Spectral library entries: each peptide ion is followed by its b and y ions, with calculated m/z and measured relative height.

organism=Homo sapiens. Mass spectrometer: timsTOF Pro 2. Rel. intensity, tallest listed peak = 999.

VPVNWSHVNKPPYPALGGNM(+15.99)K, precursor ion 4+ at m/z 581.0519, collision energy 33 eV
296.1969|816 b3
460.2429|862 b8(2+)
522.2341|496 y5
580.7921|579 y11(2+)
581.3118|252 b10(2+)
629.8382|694 b11(2+)
635.3181|862 y6
701.8610|579 y13(2+)
706.3552|450 y7
803.4080|564 y8
820.4100|999 b7
919.4785|290 b8
956.4803|976 y17(2+)
957.5047|435 b18(2+)
966.4713|618 y9
1160.5769|519 y11

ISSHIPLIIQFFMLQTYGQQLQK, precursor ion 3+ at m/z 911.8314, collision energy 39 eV
388.2554|620 y3
516.3140|779 y4
538.2984|606 b5
547.2855|152 y9(2+)
551.8346|634 b10(2+)
603.8275|551 y10(2+)
625.3688|875 b11(2+)
635.3511|379 b6
644.3726|448 y5
698.9030|834 b12(2+)
701.3940|999 y6
742.8820|682 y12(2+)
748.4352|324 b7
764.4232|806 b13(2+)
816.4161|586 y13(2+)
820.9653|744 b14(2+)
861.5193|538 b8
864.4574|896 y7
884.9946|469 b15(2+)
935.5184|717 b16(2+)
965.5051|641 y8
974.6033|799 b9
993.5295|606 y16(2+)
1045.5608|648 b18(2+)
1093.5636|544 y9
1098.5979|289 y18(2+)
1102.6619|586 b10
1109.5901|599 b19(2+)
1173.6194|813 b20(2+)
1206.6477|76 y10
1230.1614|889 b21(2+)
1249.7303|551 b11
1294.1907|558 b22(2+)
1337.6882|317 y11
1396.7987|351 b12
1527.8392|227 b13

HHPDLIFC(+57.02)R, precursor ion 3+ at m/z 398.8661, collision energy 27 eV
275.1251|400 b2
335.1496|618 y2
482.2180|687 y3
487.2048|999 b4
595.3021|674 y4
600.2889|637 b5
708.3862|712 y5
823.4131|381 y6

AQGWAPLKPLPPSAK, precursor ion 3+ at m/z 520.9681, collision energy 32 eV
305.1819|282 y3
402.2347|414 y4
419.2633|999 y8(2+)
499.2875|377 y5
514.2408|234 b5
524.3317|632 y10(2+)
559.8502|558 y11(2+)
612.3715|425 y6
681.4006|425 y13(2+)
709.4243|946 y7
837.5193|446 y8
950.6033|197 y9
1047.6561|361 y10

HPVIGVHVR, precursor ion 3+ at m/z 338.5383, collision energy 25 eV
235.1190|201 b2
274.1874|222 y2
284.1717|264 y5(2+)
334.1874|182 b3
411.2463|622 y3
447.2714|101 b4
504.2929|136 b5
510.3147|150 y4
567.3362|669 y5
603.3613|108 b6
680.4202|999 y6
779.4886|459 y7

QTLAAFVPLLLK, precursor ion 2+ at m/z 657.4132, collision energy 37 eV
343.1976|165 b3
373.2809|476 y3
414.2347|271 b4
485.2718|244 b5
583.4178|999 y5
632.3402|342 b6
682.4861|315 y6
731.4086|303 b7
829.5546|460 y7
900.5917|539 y8
941.5455|232 b9
971.6288|728 y9
1084.7129|220 y10
1185.7606|362 y11

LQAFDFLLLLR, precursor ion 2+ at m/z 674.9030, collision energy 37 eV
313.1870|413 b3
514.3712|545 y4
627.4552|908 y5
774.5236|173 y6
889.5505|173 y7
1036.6190|388 y8
1107.6561|999 y9

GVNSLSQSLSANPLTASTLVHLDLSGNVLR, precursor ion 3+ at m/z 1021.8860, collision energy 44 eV
271.1401|241 b3
288.2030|393 y2
358.1721|282 b4
471.2562|285 b5
558.2882|260 b6
562.3146|628 y10(2+)
611.8488|255 y11(2+)
645.3679|75 y6
668.3908|299 y12(2+)
686.3468|506 b7
758.4519|232 y7
762.4307|351 y14(2+)
773.3788|241 b8
797.9492|280 y15(2+)
848.4730|285 y16(2+)
873.4789|149 y8
886.4629|470 b9
905.0151|296 y17(2+)
953.5414|210 y18(2+)
973.4949|136 b10
986.5629|196 y9
1010.5629|288 y19(2+)
1039.5475|125 b21(2+)
1044.5320|260 b11
1046.0814|318 y20(2+)
1089.5975|999 y21(2+)
1123.6218|147 y10
1146.1395|346 y22(2+)
1158.5750|241 b12
1189.6555|443 y23(2+)
1222.6902|221 y11
1253.6610|160 b25(2+)
1253.6848|235 y24(2+)
1297.2008|346 y25(2+)
1335.7743|138 y12
1388.7274|138 b28(2+)
1397.2589|191 y27(2+)
1436.8220|116 y13
1523.8540|180 y14

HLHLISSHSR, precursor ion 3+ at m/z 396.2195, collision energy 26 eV
251.1503|336 b2
262.1510|999 y2
388.2092|392 b3
486.2419|735 y4
501.2932|663 b4
506.7698|72 b9(2+)
573.2739|815 y5
686.3580|559 y6
799.4421|456 y7